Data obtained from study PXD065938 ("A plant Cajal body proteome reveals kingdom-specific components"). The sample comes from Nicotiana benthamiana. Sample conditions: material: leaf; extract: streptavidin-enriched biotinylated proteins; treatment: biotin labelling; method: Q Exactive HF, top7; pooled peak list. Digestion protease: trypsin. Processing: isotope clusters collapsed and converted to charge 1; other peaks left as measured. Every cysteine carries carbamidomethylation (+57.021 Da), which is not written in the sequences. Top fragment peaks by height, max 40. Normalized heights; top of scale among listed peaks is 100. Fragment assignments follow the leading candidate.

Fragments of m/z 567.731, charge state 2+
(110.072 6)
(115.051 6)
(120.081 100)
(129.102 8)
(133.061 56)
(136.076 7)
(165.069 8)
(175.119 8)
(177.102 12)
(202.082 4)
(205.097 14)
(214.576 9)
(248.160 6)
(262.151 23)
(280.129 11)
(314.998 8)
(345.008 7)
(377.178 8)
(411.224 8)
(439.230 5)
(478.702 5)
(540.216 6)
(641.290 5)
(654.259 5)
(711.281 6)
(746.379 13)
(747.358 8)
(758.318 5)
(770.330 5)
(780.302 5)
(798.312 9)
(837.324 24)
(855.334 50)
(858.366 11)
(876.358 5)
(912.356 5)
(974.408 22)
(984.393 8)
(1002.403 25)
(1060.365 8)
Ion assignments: 133.061 (y2), 280.129 (y3), 876.358 (y11), 115.051 (b2), 202.082 (b3), 540.216 (b7), 654.259 (b9), 711.281 (b10), 798.312 (b11), 855.334 (b12), 1002.403 (b13), 780.302 (b11-H2O), 837.324 (b12-H2O), 984.393 (b13-H2O), 974.408 (a13), 177.102 (int GF-CO), 205.097 (int GF), 110.072 (imm. H), 120.081 (imm. F)
Putative peptide: GGSGGSHGGGSGFGG (99%)
Theoretical neutral mass: 1133.4486 Da; Explained intensity: 69%; Backbone bonds with an ion: 9 of 14; Precursor neutral mass: 1133.447 Da; Residues the ladder does not order: G5-H7